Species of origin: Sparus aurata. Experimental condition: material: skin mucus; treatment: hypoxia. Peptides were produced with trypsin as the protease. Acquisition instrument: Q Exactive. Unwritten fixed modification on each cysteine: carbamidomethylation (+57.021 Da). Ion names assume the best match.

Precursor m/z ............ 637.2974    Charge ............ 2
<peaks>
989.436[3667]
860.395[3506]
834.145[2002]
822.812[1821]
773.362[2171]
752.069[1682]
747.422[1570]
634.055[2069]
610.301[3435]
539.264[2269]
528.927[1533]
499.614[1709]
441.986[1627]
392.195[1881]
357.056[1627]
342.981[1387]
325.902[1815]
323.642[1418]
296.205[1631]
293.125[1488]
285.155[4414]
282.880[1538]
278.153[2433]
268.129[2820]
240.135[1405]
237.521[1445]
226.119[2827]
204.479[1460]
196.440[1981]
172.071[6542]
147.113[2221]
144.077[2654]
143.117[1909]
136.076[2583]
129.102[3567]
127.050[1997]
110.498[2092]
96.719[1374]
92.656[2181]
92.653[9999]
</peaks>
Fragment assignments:
y1: 147.113
y2: 278.153
y3: 392.195
y4: 539.264
y5: 610.301
y6: 773.362
y7: 860.395
y8: 989.436
b2: 172.071
b3: 285.155
y1-H2O: 129.102
b3-NH3: 268.129
a2: 144.077
Y immonium: 136.076
ID: NGLESYAFNMK
Match confidence: 99%
Precursor error: -0.5 ppm
Share of listed intensity explained: 45%
Cleavages seen: 9 of 10
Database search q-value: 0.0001
Protein's organism: Sparus aurata
Measured neutral mass: 1272.580 Da
Order taken from the database: N1-G2